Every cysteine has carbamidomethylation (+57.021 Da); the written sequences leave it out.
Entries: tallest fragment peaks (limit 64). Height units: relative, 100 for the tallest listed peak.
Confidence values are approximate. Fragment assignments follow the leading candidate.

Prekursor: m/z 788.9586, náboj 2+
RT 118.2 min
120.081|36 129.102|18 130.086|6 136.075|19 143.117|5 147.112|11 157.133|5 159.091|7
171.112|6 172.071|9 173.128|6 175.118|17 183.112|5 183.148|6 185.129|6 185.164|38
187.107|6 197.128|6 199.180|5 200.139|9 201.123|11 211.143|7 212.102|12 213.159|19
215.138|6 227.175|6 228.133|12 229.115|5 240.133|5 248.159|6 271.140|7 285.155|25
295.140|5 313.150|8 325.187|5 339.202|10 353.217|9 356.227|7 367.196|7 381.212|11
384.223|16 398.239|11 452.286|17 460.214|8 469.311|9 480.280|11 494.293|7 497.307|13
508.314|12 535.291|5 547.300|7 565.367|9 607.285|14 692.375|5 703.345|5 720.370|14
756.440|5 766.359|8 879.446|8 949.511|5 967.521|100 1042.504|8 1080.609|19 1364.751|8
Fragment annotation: y8 at 967.521, a2 at 185.164, imm F at 120.081, int. GNL at 285.155, y9 at 1080.609, b2 at 213.159, y1-H2O at 129.102, b4 at 384.223, int. PNTFF at 607.285, int. PNTFFI at 720.370, b5 at 497.307, int. NL at 228.133, y4 at 508.314, int. PN at 212.102, int. GNLI at 398.239, y1 at 147.112, b5-NH3 at 480.280, a5 at 469.311, int. GN at 172.071, int. NL-CO at 200.139, int. PNT at 313.150, y12 at 1364.751, int. PNTF at 460.214, b4-NH3 at 367.196, int. VGN at 271.140, a4 at 356.227, int. IP at 211.143, int. LI at 227.175, y1-NH3 at 130.086, int. IT-H2O at 197.128, int. IP-CO at 183.148, int. IT at 215.138, y2 at 248.159, int. PNT-H2O at 295.140, int. LI-CO at 199.180, int. IPN at 325.187, y8-H2O at 949.511
Best match: LVGNLIPNTFFITK
Estimated confidence: secure
Next best: none found
PTMs: none | Molecular formula: C76H121N17O19 | Share of listed intensity explained: 71% | Bonds covered: 7 of 13 | Observed mass: 1575.903 Da | Order taken from the database: L1-V2, G3-N4, P7-F10, F11-I12

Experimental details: Digested with trypsin. Data were collected with HCD fragmentation on Q Exactive Plus.